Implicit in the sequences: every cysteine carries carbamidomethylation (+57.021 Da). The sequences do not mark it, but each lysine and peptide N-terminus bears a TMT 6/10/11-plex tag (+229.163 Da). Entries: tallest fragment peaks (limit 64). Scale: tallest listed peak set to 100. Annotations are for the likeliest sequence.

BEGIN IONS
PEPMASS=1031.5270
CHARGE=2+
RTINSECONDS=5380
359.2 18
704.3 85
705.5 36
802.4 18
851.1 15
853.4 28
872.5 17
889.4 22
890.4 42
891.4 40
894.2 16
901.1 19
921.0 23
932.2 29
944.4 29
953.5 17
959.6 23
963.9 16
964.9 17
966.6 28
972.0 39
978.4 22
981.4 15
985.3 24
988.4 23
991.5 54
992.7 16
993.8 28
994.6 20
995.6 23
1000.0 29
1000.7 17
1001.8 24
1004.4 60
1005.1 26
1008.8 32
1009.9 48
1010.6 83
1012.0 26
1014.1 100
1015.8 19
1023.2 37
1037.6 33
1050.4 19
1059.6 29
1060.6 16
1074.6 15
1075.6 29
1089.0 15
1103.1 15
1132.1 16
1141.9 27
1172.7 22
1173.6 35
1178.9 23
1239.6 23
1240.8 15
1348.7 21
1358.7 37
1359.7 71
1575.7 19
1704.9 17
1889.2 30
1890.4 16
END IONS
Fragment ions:
  704.3 y6
  890.4 y8 +AD
  1074.6 y10 +AI
  1173.6 y11 +V
  359.2 b1 +E
  802.4 b5
  889.4 b6 +S
  988.4 b7 +V
  1059.6 b8 +A
  1172.7 b9 +I
  1358.7 b11 +AD
  872.5 b6-NH3 or y8-H2O
  1060.6 b8 isotope
Candidate peptides:
  EELNSSVAIADTALEDR (90%)
Elemental formula: C83[13C]4H145N22[15N]O34; Error: -1.7 ppm; Cleavages seen: 7 of 16; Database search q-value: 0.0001; Protein match: S1 RNA-binding domain-containing protein 1 (SRBD1, Q8N5C6); Precursor neutral mass: 2061.039 Da; Stretches of unproven order: E2-S5, A10-D11, T12-R17

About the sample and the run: The sample derives from Homo sapiens. Conditions of this sample: fraction: 5. Digest: trypsin. The spectra come from Orbitrap Fusion Lumos, and fragmentation was by CID. Fragment m/z values are accurate only to about 0.5.